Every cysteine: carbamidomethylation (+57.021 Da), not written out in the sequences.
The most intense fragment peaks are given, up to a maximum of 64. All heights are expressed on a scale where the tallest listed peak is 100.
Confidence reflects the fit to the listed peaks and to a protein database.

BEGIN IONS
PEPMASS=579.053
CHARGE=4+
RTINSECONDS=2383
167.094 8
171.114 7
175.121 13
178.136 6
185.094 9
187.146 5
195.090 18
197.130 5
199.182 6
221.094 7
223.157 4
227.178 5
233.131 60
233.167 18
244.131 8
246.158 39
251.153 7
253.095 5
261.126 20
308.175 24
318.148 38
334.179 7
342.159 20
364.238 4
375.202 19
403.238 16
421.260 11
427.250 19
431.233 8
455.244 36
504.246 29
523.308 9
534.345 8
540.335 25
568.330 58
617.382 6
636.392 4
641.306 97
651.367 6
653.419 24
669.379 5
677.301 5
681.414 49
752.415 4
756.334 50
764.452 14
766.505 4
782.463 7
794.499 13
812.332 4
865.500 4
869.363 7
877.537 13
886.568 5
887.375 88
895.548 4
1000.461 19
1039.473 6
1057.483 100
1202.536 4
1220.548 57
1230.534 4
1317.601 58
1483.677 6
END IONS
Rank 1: LFGHLILTTPYGIMDHEEAR
Confidence: 90%
Modified residues: none
Formula: C105H161N27O30S
Calculated monoisotopic mass: 2312.1623 Da
Explained intensity: 89%
Bonds covered: 16 of 19
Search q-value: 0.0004
From protein: 40S ribosomal protein S15A, putative (PF3D7_0316800, O77395)
Species: Plasmodium falciparum
Neutral mass: 2312.183 Da
Annotation: int. GH-CO at 167.094 | int. GI at 171.114 | y1 at 175.121 | int. GH at 195.090 | int. LI-CO at 199.182 | int. YG at 221.094 | int. HL-CO at 223.157 | int. LI at 227.178 | int. PY-CO at 233.131 | a2 at 233.167 | y2 at 246.158 | int. HL at 251.153 | int. DH at 253.095 | int. PY at 261.126 | int. GHL at 308.175 | int. PYG at 318.148 | int. YGI at 334.179 | int. FGH at 342.159 | int. HLI at 364.238 | y3 at 375.202 | int. GHLI at 421.260 | a4 at 427.250 | int. PYGI at 431.233 | b4 at 455.244 | y4 at 504.246 | a5 at 540.335 | b5 at 568.330 | y5 at 641.306 | a6 at 653.419 | int. PYGIMD at 677.301 | b6 at 681.414 | y6 at 756.334 | a7 at 766.505 | b7 at 794.499 | y7-H2O at 869.363 | b8-H2O at 877.537 | y7 at 887.375 | b8 at 895.548 | y8 at 1000.461 | y9-H2O at 1039.473 | y9 at 1057.483 | y10-H2O at 1202.536 | y10 at 1220.548 | y11 at 1317.601

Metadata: The biological source of the sample is Plasmodium falciparum 3D7. Recorded for this sample: strain: 3D7; genotype: PfMed31 HA-tagged; treatment: bait: PfMed31-HA. Protein cleavage by trypsin. The data come from Q Exactive.